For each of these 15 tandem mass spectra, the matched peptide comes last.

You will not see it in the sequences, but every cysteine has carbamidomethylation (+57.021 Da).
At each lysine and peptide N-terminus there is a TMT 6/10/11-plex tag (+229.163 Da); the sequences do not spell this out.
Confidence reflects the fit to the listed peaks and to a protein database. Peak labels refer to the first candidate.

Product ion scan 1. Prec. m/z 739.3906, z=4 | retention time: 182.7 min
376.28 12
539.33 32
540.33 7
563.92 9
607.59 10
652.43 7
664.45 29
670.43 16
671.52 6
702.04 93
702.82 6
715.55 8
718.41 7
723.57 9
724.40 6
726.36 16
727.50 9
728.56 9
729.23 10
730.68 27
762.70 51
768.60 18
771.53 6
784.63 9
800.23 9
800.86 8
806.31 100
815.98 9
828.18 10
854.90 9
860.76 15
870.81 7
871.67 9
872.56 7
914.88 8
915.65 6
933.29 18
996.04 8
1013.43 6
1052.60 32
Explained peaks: y1 = 376.28; y2 = 539.33; y2 isotope = 540.33; b7(2+) = 563.92; y3 = 652.43; y9(2+) = 784.63; y10(2+) = 828.18; y11(2+) or y18(3+) = 871.67; y12(2+) = 914.88; b6 = 1013.43
Rank 1: LM[Oxidation]FNDFLSSSSDKQNNLYK
Confidence: 90%
Calculated mass: 2953.5464 Da
Order not shown by the fragments: L1-F6, S11-N16

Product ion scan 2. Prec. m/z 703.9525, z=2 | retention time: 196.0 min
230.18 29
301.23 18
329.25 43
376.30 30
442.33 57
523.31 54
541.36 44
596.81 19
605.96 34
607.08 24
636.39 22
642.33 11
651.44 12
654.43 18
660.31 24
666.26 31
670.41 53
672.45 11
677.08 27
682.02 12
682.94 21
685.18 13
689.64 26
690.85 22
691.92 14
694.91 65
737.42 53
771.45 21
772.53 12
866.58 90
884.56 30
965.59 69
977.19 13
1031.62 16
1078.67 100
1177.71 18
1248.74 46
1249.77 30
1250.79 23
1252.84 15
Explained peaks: a1 = 301.23; b1 = 329.25; y1 = 376.30; b2 = 442.33; y2 = 523.31; b3 = 541.36; y3 = 636.39; b4 = 670.41; parent-H2O(2+) = 694.91; y4 = 737.42; b5 = 771.45; b5 isotope = 772.53; y5 = 866.58; b6 = 884.56; y6 = 965.59; b7 = 1031.62; y7 = 1078.67
Rank 1: VIVETLFK
Confidence: 99%
Calculated mass: 1405.8950 Da
Order not shown by the fragments: none

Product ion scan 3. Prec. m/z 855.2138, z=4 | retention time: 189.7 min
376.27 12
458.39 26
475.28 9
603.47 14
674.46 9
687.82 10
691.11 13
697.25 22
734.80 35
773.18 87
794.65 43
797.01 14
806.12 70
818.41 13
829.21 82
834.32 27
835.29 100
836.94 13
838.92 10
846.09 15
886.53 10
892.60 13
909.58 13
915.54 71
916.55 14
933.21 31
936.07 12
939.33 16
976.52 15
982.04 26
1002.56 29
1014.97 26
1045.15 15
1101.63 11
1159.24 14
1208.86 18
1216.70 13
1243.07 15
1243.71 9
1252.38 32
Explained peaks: y1 = 376.27; y7(2+) or y2-NH3 = 458.39; y2 = 475.28; y3 = 603.47; y4 = 674.46; b14(3+) = 697.25; b15(3+) = 734.80; b16(3+) = 773.18; b17(3+) = 806.12; y6 = 818.41; b18(3+) = 835.29; b20(3+) = 886.53; y7 = 915.54; y7 isotope = 916.55; b12(2+) = 933.21; b22(3+) = 939.33; b13(2+) = 976.52; b23(3+) = 982.04; y8 = 1002.56; b24(3+) = 1014.97; b14(2+) = 1045.15; y9 or b15(2+) = 1101.63; b16(2+) = 1159.24; b17(2+) = 1208.86; y10 = 1216.70; b18(2+) = 1252.38
Rank 1: MFAAFPTTKTYFSHIDVSPGSAQVK
Confidence: 99%
Calculated mass: 3416.8411 Da
Order not shown by the fragments: M1-F12

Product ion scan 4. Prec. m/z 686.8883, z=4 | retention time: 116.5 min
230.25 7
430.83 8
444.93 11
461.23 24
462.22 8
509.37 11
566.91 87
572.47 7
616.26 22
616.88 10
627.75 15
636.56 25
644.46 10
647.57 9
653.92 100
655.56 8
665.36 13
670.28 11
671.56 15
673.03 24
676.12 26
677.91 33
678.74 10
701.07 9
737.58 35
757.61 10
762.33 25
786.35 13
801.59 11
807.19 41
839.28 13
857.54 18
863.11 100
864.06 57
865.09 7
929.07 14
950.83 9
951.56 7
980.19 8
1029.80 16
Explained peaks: b4(2+) = 444.93; y4 = 461.23; y4 isotope = 462.22; b5(2+) = 509.37; b6(2+) = 566.91; b7(2+) = 616.26; y9(2+) = 636.56; b11(3+) = 653.92; y6-NH3 = 670.28; b8(2+) = 673.03; y10(2+) = 701.07; b9(2+) = 737.58; y11(2+) = 757.61; b14(3+) = 762.33; y7 = 786.35; b10(2+) = 801.59; y12(2+) = 807.19; y14(2+) = 929.07; b11(2+) = 980.19; b12(2+) = 1029.80
Rank 1: KATEEDVLEQKVPEATNR
Confidence: 99%
Calculated mass: 2743.5325 Da
Order not shown by the fragments: K1-E4, P13-E14, A15-R18

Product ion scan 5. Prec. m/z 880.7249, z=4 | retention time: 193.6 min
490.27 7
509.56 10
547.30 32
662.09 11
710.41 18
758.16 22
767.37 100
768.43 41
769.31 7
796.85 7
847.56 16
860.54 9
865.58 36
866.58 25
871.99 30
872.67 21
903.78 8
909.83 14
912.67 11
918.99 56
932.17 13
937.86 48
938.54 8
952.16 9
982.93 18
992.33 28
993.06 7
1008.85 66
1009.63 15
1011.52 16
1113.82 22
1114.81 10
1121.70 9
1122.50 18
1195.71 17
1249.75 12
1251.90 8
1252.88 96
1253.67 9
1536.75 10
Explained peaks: y2 = 490.27; y7(2+) = 509.56; y3 = 547.30; y15(3+) = 662.09; y4 = 710.41; y18(3+) = 758.16; y5 = 767.37; y5 isotope = 768.43; y13(2+) = 865.58; y22(3+) or b22-H2O(3+) = 912.67; b22(3+) = 918.99; b23(3+) = 937.86; b15(2+) = 952.16; y15(2+) = 993.06; b16(2+) = 1008.85; b18(2+) = 1113.82; b12 = 1536.75
Rank 1: ELLVTYGEDTADRPLLPIYNHLGYGNK
Confidence: 90%
Calculated mass: 3518.8815 Da
Order not shown by the fragments: E1-D9, T10-D12, R13-P14, P17-I18, Y19-N20, H21-L22, N26-K27

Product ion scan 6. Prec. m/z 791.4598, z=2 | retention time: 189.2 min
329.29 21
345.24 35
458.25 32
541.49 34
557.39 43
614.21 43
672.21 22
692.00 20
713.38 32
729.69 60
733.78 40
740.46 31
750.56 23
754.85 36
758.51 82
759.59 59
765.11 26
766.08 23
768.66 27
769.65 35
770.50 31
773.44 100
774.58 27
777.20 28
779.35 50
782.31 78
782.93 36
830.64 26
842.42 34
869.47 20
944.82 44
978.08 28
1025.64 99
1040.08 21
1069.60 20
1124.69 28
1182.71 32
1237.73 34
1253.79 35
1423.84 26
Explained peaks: y3 = 329.29; b1 = 345.24; b2 = 458.25; b3 = 557.39; b5 = 713.38; y7 = 740.46; parent-H2O(2+) = 782.31; b6 = 842.42; y8 = 869.47; y10 = 1025.64; b8 = 1069.60; y11 = 1124.69; b9 = 1182.71; y12 = 1237.73; b10 = 1253.79
Rank 1: DLVGVENLIAPGR
Confidence: 99%
Calculated mass: 1580.9089 Da
Order not shown by the fragments: G4-V5, N7-L8, P11-R13

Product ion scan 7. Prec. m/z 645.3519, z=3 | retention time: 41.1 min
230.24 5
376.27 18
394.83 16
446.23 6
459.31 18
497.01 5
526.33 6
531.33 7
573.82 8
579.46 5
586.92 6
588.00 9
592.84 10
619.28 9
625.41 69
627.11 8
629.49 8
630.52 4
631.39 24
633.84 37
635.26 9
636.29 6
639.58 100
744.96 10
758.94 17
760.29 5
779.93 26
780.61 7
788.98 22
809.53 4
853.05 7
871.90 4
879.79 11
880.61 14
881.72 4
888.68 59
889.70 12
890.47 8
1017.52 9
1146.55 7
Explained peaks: y1 = 376.27; y4(2+) = 394.83; b2 = 446.23; y5(2+) = 459.31; b8(2+) = 573.82; y7(2+) = 588.00; parent-H2O(3+) = 639.58; y10(2+) = 744.96; b11(2+) = 779.93; y11(2+) = 809.53; b6 = 888.68; b6 isotope = 889.70; b7 = 1017.52; b8 = 1146.55
Rank 1: SEASRQEEQQRK
Confidence: 99%
Calculated mass: 1933.0383 Da
Order not shown by the fragments: A3-R5, Q9-R11

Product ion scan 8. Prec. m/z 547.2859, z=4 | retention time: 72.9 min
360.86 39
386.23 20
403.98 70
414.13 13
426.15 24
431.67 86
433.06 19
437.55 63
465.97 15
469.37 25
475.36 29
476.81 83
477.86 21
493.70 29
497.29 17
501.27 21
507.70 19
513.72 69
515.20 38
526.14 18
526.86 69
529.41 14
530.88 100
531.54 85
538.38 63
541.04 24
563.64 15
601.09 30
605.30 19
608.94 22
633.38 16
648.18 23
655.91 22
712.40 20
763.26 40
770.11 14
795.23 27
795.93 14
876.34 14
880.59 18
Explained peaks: y3 = 386.23; b4(2+) = 476.81; y4 = 501.27; b9(3+) = 513.72; b5(2+) = 541.04; b6(2+) = 605.30; y5 = 648.18; b7(2+) = 655.91; b8(2+) = 712.40; y6 = 763.26; b9(2+) = 770.11; y7 = 876.34
Rank 1: VKEHQETLDM[Oxidation]DNPR
Confidence: 99%
Calculated mass: 2185.1203 Da
Order not shown by the fragments: V1-H4, N12-R14

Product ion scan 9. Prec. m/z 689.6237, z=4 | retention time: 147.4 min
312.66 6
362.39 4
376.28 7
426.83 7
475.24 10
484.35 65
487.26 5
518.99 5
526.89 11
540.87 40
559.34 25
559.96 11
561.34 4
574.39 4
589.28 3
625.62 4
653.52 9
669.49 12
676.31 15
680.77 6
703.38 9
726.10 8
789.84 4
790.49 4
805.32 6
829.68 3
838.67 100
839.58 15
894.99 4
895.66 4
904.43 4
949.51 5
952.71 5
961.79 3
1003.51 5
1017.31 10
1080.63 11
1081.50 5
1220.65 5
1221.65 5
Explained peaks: b4(2+) = 312.66; b5(2+) = 362.39; y1 = 376.28; b6(2+) = 426.83; y6(2+) or b7-H2O(2+) = 475.24; b7(2+) or y11(3+) = 484.35; b3 = 487.26; y7(2+) = 518.99; b8(2+) = 540.87; y14(3+) = 559.34; b9(2+) = 589.28; b11(2+) = 653.52; y10(2+) = 669.49; y4-H2O = 703.38; y11(2+) = 726.10; y14(2+) = 838.67; b17(2+) = 961.79; y17(2+) = 1017.31; b8 = 1080.63; b8 isotope = 1081.50
Rank 1: AADHVEDLPGALSTLSDLHAHK
Confidence: 99%
Calculated mass: 2754.4706 Da
Order not shown by the fragments: A1-D3, D7-L8, G10-A11, S13-L15, S16-D17, L18-H21

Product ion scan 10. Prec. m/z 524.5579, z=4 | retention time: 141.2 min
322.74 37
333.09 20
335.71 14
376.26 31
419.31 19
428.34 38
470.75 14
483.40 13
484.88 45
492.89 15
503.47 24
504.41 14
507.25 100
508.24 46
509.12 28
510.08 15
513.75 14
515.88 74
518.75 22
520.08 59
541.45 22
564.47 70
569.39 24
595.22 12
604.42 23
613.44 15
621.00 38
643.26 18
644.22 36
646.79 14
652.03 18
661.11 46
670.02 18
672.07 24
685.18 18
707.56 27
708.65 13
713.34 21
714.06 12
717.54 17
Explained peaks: y3(2+) = 322.74; b4(2+) = 335.71; y1 = 376.26; b6(2+) = 428.34; b7(2+) = 484.88; y2 = 507.25; y2 isotope = 508.24; parent-H2O(4+) = 520.08; b8(2+) = 541.45; y8(2+) = 564.47; b3 = 569.39; b10(2+) = 613.44; y9(2+) = 621.00; y3 = 644.22; b11(2+) = 670.02; y10(2+) = 685.18; y11(2+) = 713.34
Rank 1: TTHTGQILGSLIHMK
Confidence: 99%
Calculated mass: 2094.2025 Da
Order not shown by the fragments: T1-H3, G9-S10

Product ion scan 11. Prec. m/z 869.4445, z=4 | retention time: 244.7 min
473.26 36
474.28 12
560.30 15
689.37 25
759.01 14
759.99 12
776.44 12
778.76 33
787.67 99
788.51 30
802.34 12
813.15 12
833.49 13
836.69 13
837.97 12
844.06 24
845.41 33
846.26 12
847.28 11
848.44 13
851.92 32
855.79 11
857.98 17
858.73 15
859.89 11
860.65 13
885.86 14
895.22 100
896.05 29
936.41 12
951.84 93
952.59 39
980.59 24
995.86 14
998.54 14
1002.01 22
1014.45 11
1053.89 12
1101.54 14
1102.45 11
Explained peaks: y2 = 473.26; y2 isotope = 474.28; y3 = 560.30; y4 = 689.37; y11(2+) = 759.01; y12(2+) = 787.67; y5 = 802.34; y13(2+) = 844.06; b14(2+) = 845.41; b15(2+) = 895.22; b16(2+) = 951.84; b18(2+) = 1053.89; y18(2+) = 1101.54
Rank 1: GFLEVSNSPLSEEAVLGFEYGMSIESPK
Confidence: 90%
Calculated mass: 3473.7682 Da
Order not shown by the fragments: G1-L10, S11-A14, E19-S23, P27-K28

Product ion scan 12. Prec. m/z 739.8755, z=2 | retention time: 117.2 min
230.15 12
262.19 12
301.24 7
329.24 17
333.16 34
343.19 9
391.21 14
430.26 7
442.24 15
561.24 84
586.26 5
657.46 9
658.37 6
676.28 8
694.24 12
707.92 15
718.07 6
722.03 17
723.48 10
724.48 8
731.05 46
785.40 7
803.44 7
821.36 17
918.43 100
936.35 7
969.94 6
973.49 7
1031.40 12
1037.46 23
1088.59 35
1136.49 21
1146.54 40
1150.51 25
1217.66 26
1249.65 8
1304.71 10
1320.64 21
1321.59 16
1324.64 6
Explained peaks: y2 = 262.19; b1 = 343.19; y3 = 391.21; b2 = 430.26; b4 = 657.46; y6-H2O = 676.28; y6 = 694.24; parent-H2O(2+) = 731.05; b5 = 785.40; y8-H2O = 918.43; y8 = 936.35; b7 = 973.49; y9-H2O = 1031.40; b8 = 1088.59; y10 = 1136.49; b9 = 1217.66; b10 = 1304.71
Rank 1: LSLNQGMDESR
Confidence: 99%
Calculated mass: 1477.7398 Da
Order not shown by the fragments: G6-M7

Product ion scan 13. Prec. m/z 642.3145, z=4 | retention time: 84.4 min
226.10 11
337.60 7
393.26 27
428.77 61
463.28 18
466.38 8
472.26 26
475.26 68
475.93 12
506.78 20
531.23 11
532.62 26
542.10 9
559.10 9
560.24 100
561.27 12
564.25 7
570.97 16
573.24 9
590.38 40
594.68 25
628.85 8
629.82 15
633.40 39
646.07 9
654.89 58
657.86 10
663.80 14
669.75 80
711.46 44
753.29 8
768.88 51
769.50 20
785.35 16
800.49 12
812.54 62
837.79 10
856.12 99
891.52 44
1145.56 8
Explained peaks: b6(2+) = 393.26; b7(2+) = 428.77; b8(2+) or b3-NH3 = 472.26; y6(2+) = 475.26; y12(3+) or b4-H2O = 542.10; b4 = 560.24; b4 isotope = 561.27; b10-H2O(2+) = 564.25; y13(3+) = 570.97; b10(2+) = 573.24; y8(2+) = 590.38; y14(3+) = 594.68; b11(2+) = 629.82; y9(2+) = 654.89; y16(3+) = 669.75; y10(2+) = 711.46; y11(2+) = 768.88; b6 = 785.35; b14-H2O(2+) = 800.49; y12(2+) = 812.54; y13(2+) = 856.12; y14(2+) = 891.52; b10 = 1145.56
Rank 1: GDSAPQASSDLEDDPHTHTK
Confidence: 99%
Calculated mass: 2565.2349 Da
Order not shown by the fragments: G1-A4, P5-Q6, P15-K20

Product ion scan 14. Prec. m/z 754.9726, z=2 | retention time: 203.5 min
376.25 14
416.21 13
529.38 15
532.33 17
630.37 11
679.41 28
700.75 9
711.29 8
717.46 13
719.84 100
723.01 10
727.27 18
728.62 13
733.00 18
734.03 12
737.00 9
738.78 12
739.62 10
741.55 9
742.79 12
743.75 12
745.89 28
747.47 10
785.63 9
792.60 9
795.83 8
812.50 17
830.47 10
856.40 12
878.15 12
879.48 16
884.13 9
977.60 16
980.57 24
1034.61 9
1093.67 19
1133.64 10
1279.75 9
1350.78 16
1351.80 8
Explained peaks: y1 = 376.25; b2 = 416.21; b3 = 529.38; y3 = 532.33; b4 = 630.37; y4 = 679.41; b5 = 717.46; parent-H2O(2+) = 745.89; y5 = 792.60; b6-H2O = 812.50; b6 = 830.47; y6 = 879.48; b7 = 977.60; y7 = 980.57; b8 = 1034.61; y8 = 1093.67; b9 = 1133.64
Rank 1: SVITSIFGVK
Confidence: 99%
Calculated mass: 1507.9380 Da
Order not shown by the fragments: S1-V2

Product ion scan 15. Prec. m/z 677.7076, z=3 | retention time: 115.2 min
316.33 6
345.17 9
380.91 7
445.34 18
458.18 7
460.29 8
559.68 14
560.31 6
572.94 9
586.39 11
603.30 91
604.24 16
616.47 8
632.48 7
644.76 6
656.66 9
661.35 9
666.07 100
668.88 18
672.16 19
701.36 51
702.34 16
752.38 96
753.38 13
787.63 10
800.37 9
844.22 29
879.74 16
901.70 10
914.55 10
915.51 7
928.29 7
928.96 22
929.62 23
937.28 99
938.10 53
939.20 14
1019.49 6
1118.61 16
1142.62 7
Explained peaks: y3(2+) = 316.33; b1 = 345.17; y4(2+) = 380.91; y5(2+) = 445.34; y7(2+) = 559.68; b3 = 586.39; y8(2+) = 616.47; y9(2+) = 666.07; parent-H2O(3+) = 672.16; b4 = 701.36; b4 isotope = 702.34; y11(2+) = 787.63; b5 = 800.37; y12(2+) = 844.22; b11(2+) = 879.74; b6 = 914.55; b6 isotope = 915.51; b12(2+) = 928.96; b8 = 1142.62
Rank 1: DIQDVNVEEEKVR
Confidence: 99%
Calculated mass: 2030.1050 Da
Order not shown by the fragments: V7-E8

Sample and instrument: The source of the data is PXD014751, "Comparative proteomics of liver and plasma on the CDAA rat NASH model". The biological source of the sample is Rattus norvegicus. Peptides were generated by digestion with trypsin. Fragmentation: CID; instrument: Orbitrap Fusion Lumos. Low-resolution MS/MS; allow 0.5 m/z on fragment masses.